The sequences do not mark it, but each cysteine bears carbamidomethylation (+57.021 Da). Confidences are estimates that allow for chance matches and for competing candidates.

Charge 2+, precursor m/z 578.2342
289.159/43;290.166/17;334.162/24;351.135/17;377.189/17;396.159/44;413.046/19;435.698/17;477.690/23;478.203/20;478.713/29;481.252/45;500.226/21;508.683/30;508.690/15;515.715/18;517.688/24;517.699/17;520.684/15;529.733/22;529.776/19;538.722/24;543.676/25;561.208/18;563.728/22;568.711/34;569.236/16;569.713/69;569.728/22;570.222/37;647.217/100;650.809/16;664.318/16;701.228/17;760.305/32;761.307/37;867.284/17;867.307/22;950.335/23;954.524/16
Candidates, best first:
1) SNGHIY(+79.97)DNR 99%
Modified residues: phosphorylation on Y6; Monoisotopic mass: 1154.4506 Da; Precursor mass error: +2.8 ppm; Explained intensity: 33%; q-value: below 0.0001; Residues the ladder does not order: S1-N2, G3-H4, Y6-D7, N8-R9
Assignments:
289.159 y2
647.217 y4
760.305 y5
477.690 y7^2+
396.159 b4
867.307 b7
569.236 parent-H2O^2+
569.713 parent-NH3^2+

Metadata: The sample derives from Homo sapiens. Experimental condition: strain: HEK293T; material: cell lysate; extract: TiO2 phosphopeptide enrichment. Digested with trypsin.